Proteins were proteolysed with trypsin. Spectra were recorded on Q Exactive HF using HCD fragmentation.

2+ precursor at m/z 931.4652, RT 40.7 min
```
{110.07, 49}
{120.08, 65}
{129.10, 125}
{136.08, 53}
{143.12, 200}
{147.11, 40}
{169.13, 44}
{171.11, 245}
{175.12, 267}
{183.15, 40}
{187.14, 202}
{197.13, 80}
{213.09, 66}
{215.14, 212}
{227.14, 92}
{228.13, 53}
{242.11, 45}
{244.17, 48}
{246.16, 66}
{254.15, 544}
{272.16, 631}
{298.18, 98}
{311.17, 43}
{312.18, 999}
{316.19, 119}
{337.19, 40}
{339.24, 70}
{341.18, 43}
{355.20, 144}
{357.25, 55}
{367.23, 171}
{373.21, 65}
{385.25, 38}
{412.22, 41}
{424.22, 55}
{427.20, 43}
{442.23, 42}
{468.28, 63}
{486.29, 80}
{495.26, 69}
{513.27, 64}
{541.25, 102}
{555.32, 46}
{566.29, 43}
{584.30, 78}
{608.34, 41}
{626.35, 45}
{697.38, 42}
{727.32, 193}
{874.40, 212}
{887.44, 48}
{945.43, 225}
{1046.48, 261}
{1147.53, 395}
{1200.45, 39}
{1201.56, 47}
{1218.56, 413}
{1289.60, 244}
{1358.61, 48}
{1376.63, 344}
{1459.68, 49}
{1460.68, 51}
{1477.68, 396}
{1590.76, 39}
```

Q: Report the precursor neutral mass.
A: That works out to 1860.916 Da: (m/z − 1.00728) × 2.

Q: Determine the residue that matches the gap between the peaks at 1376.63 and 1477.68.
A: Gap 101.05: threonine (T), residue mass 101.05.

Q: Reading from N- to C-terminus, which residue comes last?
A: R (arginine).

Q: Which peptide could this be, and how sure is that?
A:
1. GITITSAATTAFWNN(+0.98)HR, probability 99%

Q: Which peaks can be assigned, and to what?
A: 175.12 y1; 312.18 y2; 427.20 y3; 541.25 y4; 727.32 y5; 874.40 y6; 945.43 y7; 1046.48 y8; 1147.53 y9; 1218.56 y10; 1289.60 y11; 1376.63 y12; 1477.68 y13; 1590.76 y14; 171.11 b2; 272.16 b3; 486.29 b5; 1358.61 y12-H2O; 1459.68 y13-H2O; 254.15 b3-H2O; 367.23 b4-H2O; 468.28 b5-H2O; 555.32 b6-H2O; 626.35 b7-H2O; 697.38 b8-H2O; 143.12 a2; 244.17 a3; 187.14 internal IT-CO; 197.13 internal IT-H2O; 215.14 internal IT; 298.18 internal TIT-H2O; 316.19 internal TIT; 373.21 internal ITSA; 110.07 H immonium; 120.08 F immonium; 1460.68 y13-H2O M+1